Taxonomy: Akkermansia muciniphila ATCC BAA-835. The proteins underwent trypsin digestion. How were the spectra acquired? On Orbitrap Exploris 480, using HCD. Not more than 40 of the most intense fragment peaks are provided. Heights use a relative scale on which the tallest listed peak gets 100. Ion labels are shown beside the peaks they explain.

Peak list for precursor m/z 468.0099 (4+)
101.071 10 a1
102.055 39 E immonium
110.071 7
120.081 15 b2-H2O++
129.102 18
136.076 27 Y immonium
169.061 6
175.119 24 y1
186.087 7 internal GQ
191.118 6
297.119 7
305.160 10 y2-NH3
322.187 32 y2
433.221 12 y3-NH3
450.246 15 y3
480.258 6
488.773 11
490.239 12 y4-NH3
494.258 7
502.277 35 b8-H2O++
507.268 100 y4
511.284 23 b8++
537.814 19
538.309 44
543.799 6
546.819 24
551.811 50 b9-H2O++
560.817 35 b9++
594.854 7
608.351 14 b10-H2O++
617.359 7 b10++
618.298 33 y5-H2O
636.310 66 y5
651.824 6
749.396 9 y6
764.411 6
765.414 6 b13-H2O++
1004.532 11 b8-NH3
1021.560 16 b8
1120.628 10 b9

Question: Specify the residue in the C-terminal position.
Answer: Arginine, symbol R.

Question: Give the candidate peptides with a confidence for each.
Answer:
#1 QKLRFQYGVLEGQFR | 0.99

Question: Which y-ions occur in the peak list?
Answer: y1, y2, y3, y4, y5 and y6.